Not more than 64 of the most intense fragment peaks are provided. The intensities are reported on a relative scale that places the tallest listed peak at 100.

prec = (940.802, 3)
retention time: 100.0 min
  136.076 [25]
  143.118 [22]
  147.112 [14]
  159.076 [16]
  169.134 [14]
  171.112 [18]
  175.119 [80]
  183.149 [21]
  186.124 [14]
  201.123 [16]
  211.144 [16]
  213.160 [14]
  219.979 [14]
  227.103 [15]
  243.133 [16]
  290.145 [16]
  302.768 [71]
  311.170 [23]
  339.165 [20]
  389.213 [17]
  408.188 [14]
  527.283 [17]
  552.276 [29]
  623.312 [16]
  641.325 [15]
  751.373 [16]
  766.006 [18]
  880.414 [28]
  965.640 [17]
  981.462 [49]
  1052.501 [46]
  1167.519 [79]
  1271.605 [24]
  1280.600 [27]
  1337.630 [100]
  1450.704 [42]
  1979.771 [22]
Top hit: AVENINTEISEAVLGLDATEQAYVDR
Assignment confidence: very high
Not ruled out: none close
Chemical formula: C120H194N32O46
Calculated monoisotopic mass: 2819.3825 Da
Share of listed intensity explained: 70%
Bonds covered: 17 of 25
Order not fixed by the main ion series: A1-V2, E3-I5, T7-A12
Annotated peaks: {"immonium Y": 136.076, "a2": 143.118, "b2": 171.112, "y1": 175.119, "internal IS": 201.123, "internal VL": 213.160, "internal EI": 243.133, "y2": 290.145, "y3": 389.213, "b5": 527.283, "y4": 552.276, "y5": 623.312, "b6": 641.325, "y6": 751.373, "y7": 880.414, "y8": 981.462, "y9": 1052.501, "y10": 1167.519, "b12": 1271.605, "y11": 1280.600, "y12": 1337.630, "y13": 1450.704}

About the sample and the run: Protein cleavage by trypsin. Spectrometer: Q Exactive.